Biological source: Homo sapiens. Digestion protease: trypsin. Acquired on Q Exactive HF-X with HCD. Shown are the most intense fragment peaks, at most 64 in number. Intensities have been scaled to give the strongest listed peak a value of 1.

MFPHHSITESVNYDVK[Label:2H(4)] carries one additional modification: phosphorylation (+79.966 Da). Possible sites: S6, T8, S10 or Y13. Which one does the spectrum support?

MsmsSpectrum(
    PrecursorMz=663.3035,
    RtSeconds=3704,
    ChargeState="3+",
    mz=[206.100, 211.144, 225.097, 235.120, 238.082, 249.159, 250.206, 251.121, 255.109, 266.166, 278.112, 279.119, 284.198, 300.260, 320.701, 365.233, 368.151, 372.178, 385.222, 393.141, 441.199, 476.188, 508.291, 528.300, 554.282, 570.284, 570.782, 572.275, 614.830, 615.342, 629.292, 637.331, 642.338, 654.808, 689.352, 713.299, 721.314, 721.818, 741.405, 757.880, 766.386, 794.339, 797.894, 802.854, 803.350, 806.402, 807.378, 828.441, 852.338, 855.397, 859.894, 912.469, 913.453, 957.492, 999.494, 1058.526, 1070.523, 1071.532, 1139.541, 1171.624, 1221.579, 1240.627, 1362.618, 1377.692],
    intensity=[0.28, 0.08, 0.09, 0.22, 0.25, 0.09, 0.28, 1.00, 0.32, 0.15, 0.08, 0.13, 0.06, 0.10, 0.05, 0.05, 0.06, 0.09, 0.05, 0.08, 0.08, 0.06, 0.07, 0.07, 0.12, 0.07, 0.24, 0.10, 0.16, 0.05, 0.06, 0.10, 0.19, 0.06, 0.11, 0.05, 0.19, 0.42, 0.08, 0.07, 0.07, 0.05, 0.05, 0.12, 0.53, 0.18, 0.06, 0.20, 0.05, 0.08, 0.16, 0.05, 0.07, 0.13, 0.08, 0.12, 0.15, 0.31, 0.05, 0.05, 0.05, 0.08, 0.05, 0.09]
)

The site is S6, that is, MFPHHS[Phospho]ITESVNYDVK[Label:2H(4)]. y9 at 1058.526 and y10 at 1171.624 will fit S6 but will not fit T8. Compatible with y7 at 828.441, y8 at 957.492 and y9 at 1058.526: S6. Not compatible: S10. A fit to y5 at 642.338, y7 at 828.441 and y8 at 957.492 is obtained with S6 and not with Y13.

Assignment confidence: 0.95
Peak identities: y2 +VK[Label:2H(4)] (250.206), y3 +D (365.233), y4 +Y (528.300), y5 +N (642.338), y6 +V (741.405), y7 +S (828.441), y8 +E (957.492), y9 +T (1058.526), y10 +I (1171.624), y14(2+) (855.397), b2 +MF (279.119), y11-H3PO4 (1240.627), y12-H3PO4 (1377.692), y12-H3PO4(2+) (689.352), y13-H3PO4(2+) (757.880), y14-H3PO4(2+) (806.402), b12-H3PO4 (1362.618), a2 (251.121), internal PHH (372.178), internal NYD (393.141)